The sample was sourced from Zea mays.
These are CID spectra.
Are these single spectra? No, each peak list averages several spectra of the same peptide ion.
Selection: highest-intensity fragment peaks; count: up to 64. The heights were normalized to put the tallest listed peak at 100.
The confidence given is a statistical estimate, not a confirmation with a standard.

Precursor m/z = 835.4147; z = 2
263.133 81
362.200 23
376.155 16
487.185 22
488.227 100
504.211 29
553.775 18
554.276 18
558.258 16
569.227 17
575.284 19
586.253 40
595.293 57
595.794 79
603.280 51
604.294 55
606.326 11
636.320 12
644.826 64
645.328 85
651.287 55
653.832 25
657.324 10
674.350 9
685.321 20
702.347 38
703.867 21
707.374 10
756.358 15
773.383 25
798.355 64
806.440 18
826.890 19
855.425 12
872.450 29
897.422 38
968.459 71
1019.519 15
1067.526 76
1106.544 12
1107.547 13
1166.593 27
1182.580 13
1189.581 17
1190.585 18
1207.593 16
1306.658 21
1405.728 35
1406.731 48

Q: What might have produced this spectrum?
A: FGGNQVVAVFYPEDK
Reliability: 0.99

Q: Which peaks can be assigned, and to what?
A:
ion	m/z
y4	488.227
y9	1067.526
y8	968.459
y6	798.355
y5	651.287
b6	603.280
b6-17	586.253
y7	897.422
b7	702.347
b9	872.450
b5	504.211
y10	1166.593
b8	773.383
b5-17	487.185
b7-17	685.321
y10-17^2	575.284
p-17^2	826.890
b4	376.155
b10	1019.519
b8-17	756.358
b11	1182.580
b9-17	855.425
a7	674.350